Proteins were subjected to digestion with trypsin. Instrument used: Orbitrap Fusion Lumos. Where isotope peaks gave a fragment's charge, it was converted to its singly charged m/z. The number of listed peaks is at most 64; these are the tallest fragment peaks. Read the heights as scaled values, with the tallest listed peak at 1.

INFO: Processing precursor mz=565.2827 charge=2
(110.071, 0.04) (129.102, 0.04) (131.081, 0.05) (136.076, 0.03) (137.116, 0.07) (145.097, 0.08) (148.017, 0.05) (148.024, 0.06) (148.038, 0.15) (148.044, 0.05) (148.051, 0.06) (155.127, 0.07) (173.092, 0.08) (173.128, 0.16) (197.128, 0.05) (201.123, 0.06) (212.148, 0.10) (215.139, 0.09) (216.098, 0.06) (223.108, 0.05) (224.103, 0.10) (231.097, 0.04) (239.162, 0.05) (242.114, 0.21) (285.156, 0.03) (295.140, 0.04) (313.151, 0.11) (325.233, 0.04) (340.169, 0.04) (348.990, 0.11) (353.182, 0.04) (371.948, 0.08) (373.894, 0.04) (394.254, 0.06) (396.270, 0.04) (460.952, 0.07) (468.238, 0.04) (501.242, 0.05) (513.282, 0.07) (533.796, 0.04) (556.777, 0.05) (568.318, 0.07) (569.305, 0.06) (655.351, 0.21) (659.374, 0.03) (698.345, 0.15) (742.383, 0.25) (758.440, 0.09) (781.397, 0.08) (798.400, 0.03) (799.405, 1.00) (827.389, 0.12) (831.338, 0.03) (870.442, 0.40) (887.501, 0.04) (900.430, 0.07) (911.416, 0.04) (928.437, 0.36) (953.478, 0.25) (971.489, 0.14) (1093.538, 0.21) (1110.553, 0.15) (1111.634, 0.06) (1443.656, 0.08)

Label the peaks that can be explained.
155.127	y1
212.148	y2
325.233	y3
396.270	y4
568.318	y6
655.351	y7
742.383	y8
799.405	y9
870.442	y10
971.489	y11
137.116	y1-H2O
781.397	y9-H2O
953.478	y11-H2O
242.114	b3-H2O
313.151	b4-H2O
131.081	a2
145.097	TA-CO internal
173.092	TA internal
216.098	AGS internal

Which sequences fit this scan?
#1 GTTAGSSGDALGK[+8.0142] (99%)

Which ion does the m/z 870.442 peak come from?
The ion y10 gives the peak at m/z 870.442; it corresponds to the last 10 residues (AGSSGDALGK), charge 1+.

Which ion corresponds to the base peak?
The ion observed at m/z 799.405 is y9. It represents the last 9 residues (GSSGDALGK), charge 1+.

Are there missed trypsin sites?
None present.

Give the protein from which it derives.
Transcription factor E2-alpha (TCF3, P15923), residues 322 to 334.